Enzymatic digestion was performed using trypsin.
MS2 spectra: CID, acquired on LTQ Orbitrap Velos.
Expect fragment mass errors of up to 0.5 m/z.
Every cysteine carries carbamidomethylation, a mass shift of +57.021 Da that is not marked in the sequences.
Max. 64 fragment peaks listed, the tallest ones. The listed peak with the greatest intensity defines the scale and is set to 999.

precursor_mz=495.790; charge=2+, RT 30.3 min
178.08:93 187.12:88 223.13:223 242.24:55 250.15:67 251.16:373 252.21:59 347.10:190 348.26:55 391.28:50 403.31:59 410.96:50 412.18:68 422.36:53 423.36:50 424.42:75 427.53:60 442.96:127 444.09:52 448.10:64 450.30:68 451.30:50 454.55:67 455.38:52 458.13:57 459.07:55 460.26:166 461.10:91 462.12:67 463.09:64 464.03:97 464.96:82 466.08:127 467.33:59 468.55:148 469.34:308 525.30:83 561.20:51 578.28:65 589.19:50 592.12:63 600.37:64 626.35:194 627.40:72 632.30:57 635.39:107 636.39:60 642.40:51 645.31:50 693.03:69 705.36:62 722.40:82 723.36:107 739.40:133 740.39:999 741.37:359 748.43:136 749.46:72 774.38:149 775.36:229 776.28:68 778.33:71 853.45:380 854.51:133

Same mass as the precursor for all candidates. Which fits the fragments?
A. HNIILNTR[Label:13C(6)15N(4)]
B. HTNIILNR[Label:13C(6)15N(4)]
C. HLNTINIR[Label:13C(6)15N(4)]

The answer is C, HLNTINIR[Label:13C(6)15N(4)]. Ion types: b and y; matched: 7 for A, 7 for B and 11 for C.

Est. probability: 99%
Peak labels:
740.39,y6+
853.45,y7+
251.16,b2+
741.37,y6+ M+1
223.13,a2+
626.35,y5+
347.10,b3-H2O+
854.51,y7+ M+1
466.08,b4+
723.36,y6-NH3+
525.30,y4+
722.40,y6-H2O+
627.40,y5+ M+1
412.18,y3+
448.10,b4-H2O+
561.20,b5-H2O+